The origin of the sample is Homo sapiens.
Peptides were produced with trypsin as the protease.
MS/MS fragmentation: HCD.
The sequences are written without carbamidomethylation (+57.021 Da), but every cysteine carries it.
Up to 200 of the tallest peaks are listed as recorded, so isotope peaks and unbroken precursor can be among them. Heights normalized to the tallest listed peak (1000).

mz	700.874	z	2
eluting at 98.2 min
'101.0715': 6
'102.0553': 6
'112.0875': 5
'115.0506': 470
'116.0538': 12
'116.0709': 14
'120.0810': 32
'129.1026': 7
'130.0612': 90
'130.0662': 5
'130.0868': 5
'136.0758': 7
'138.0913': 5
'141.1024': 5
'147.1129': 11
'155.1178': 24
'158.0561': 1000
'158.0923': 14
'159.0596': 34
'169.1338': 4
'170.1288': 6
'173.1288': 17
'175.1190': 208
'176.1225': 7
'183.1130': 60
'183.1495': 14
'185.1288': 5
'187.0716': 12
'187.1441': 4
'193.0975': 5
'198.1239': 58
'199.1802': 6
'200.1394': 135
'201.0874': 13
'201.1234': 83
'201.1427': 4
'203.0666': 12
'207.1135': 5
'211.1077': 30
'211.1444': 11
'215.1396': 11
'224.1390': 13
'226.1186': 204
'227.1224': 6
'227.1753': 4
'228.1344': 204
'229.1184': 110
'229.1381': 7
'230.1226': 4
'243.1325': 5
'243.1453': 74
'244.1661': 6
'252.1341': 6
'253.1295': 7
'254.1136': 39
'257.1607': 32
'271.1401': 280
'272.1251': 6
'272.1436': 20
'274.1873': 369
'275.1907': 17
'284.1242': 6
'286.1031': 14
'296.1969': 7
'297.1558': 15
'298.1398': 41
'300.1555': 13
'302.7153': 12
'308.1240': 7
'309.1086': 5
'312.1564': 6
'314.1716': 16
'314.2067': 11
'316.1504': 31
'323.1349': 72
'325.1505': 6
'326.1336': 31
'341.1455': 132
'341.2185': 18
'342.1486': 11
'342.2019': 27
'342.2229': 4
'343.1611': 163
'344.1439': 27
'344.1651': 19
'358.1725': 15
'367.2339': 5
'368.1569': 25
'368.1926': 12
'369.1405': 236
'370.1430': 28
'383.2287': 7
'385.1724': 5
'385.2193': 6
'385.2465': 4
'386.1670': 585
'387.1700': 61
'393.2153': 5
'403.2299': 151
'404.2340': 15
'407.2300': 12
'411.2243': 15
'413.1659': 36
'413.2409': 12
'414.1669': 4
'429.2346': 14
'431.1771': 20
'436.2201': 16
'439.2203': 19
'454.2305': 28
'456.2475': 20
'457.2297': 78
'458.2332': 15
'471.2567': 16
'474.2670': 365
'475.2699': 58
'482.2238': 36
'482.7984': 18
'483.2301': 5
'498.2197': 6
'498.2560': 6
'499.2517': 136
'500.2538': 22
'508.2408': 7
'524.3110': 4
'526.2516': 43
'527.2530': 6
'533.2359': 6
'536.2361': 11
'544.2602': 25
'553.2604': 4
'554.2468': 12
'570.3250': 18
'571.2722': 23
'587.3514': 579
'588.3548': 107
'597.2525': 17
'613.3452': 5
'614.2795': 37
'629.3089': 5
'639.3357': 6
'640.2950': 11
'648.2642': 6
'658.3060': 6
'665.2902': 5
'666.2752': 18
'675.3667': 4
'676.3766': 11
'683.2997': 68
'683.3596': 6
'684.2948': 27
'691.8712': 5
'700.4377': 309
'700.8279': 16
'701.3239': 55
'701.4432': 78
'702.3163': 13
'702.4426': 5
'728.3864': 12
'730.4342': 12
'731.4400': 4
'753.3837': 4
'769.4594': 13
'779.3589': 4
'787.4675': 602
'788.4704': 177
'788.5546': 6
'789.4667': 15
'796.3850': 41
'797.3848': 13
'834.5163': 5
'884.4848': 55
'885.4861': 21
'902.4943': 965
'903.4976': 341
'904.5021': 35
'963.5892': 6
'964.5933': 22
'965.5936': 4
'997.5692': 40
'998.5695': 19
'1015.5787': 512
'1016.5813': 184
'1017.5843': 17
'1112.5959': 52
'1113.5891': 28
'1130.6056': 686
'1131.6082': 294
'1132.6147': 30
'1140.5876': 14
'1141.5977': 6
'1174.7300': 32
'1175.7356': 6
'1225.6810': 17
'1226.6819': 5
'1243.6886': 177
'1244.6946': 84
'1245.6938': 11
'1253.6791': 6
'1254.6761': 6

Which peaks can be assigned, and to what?
175.1190 = y1 +R, 274.1873 = y2 +V, 403.2299 = y3 +E, 474.2670 = y4 +A, 587.3514 = y5 +I, 787.4675 = y7 +SI, 902.4943 = y8 +D, 1015.5787 = y9 +L, 1130.6056 = y10 +D, 1243.6886 = y11 +L, 158.0561 = b1 +[Carbamyl]-N, 271.1401 = b2 +L, 386.1670 = b3 +D, 499.2517 = b4 +L, 614.2795 = b5 +D, 158.0923 = y1-17, 257.1607 = y2-17, 385.2193 = y3-18, 570.3250 = y5-17, 769.4594 = y7-18, 884.4848 = y8-18, 997.5692 = y9-18, 1112.5959 = y10-18, 1225.6810 = y11-18, 613.3452 = y11-18^2, 253.1295 = b2-18, 254.1136 = b2-17, 368.1569 = b3-18, 369.1405 = b3-17, 482.2238 = b4-17, 597.2525 = b5-17, 683.2997 = b6-18, 796.3850 = b7-18, 130.0612 = a1, 243.1453 = a2, 358.1725 = a3, 471.2567 = a4, 691.8712 = parent-18^2, 173.1288 = int(SI-28), 183.1130 = int(SI-18), 185.1288 = int(IA), 199.1802 = int(II-28), 201.0874 = int(AE), 201.1234 = int(SI), 203.0666 = int(DS), 227.1753 = int(II), 229.1184 = int(LD), 296.1969 = int(SII-18), 298.1398 = int(LDS-18), 300.1555 = int(AEV), 314.1716 = int(IAE), 314.2067 = int(SII), 316.1504 = int(LDS), 342.2019 = int(LDL), 344.1439 = int(DLD), 385.2465 = int(SIIA), 413.2409 = int(IAEV), 429.2346 = int(LDSI), 431.1771 = int(DLDS), 457.2297 = int(LDLD), 102.0553 = immonium E, 112.0875 = immonium R-17, 159.0596 = b1 iso1, 176.1225 = y1 iso1, 230.1226 = int(LD) iso1, 272.1436 = b2 iso1, 275.1907 = y2 iso1, 370.1430 = b3-17 iso1, 387.1700 = b3 iso1, 404.2340 = y3 iso1, 458.2332 = int(LDLD) iso1, 475.2699 = y4 iso1, 483.2301 = b4-17 iso1, 500.2538 = b4 iso1, 588.3548 = y5 iso1, 788.4704 = y7 iso1, 789.4667 = y7 iso2, 797.3848 = b7-18 iso1, 885.4861 = y8-18 iso1, 903.4976 = y8 iso1, 904.5021 = y8 iso2, 998.5695 = y9-18 iso1, 1016.5813 = y9 iso1, 1017.5843 = y9 iso2, 1131.6082 = y10 iso1, 1132.6147 = y10 iso2, 1226.6819 = y11-18 iso1, 1244.6946 = y11 iso1, 1245.6938 = y11 iso2

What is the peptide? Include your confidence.
[Carbamyl]-NLDLDSIIAEVR (firm, 99%)

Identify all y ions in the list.
y1, y2, y3, y4, y5, y7, y8, y9, y10 and y11.

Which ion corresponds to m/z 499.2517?
Identity of m/z 499.2517: b4 - the first 4 residues (NLDL), charge 1+.